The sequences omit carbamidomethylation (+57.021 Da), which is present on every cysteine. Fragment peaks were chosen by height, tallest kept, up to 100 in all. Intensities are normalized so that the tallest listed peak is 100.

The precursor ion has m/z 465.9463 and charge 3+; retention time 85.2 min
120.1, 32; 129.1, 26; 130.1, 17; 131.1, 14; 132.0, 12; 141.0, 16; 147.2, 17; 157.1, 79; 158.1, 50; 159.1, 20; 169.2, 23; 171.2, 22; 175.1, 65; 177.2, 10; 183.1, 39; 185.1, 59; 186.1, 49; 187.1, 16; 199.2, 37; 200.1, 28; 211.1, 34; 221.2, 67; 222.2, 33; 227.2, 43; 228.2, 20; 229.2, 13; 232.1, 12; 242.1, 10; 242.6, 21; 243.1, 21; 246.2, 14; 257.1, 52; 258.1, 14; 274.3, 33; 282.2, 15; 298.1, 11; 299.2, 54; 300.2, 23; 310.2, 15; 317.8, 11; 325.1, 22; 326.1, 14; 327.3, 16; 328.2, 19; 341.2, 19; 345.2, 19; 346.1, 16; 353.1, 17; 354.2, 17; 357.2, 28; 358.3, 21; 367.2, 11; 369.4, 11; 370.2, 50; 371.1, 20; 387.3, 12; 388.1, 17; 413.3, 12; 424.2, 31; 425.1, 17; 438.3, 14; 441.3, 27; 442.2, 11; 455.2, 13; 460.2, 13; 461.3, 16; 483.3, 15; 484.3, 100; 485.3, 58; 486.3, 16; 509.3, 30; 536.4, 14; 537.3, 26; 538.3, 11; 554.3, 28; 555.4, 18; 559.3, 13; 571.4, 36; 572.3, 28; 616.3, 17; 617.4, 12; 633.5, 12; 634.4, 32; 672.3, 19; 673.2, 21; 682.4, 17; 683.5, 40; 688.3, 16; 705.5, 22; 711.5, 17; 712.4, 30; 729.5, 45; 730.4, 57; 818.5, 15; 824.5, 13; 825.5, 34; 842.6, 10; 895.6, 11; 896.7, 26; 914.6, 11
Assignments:
175.1  y1
274.3  y2
387.3  y3
484.3  y4
571.4  y5
729.5  y7
842.6  y8
185.1  b2
299.2  b3
370.2  b4
483.3  b5
825.5  b9
282.2  b3-NH3
536.4  b6-H2O
537.3  b6-NH3
157.1  a2 or y1-H2O
538.3  b6-NH3 iso1
Candidates, best first:
1. LANALALGTSPIVR | 99%
Modifications: none | Intensity explained: 26% | Cleavages seen: 11 of 13 | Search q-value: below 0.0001 | From protein: Zeta-carotene desaturase, chloroplastic/chromoplastic (AB1Y20_017035, A0AB34IC97) | Protein positions: 194-207 | Protein's organism: Prymnesium parvum | Measured neutral mass: 1394.817 Da | Residues whose order the peaks leave open: L1-A2, G8-T9

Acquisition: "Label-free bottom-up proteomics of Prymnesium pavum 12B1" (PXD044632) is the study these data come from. The sample was prepared from Prymnesium parvum. Recorded for this sample: strain: 12B1; material: lyophilized cell pellet; extract: tryptic peptides (urea/SDS lysate). Peptides were produced with trypsin as the protease. Fragment spectra were generated by HCD and measured on Orbitrap Fusion. MS2 resolution: low (0.5 m/z tolerance).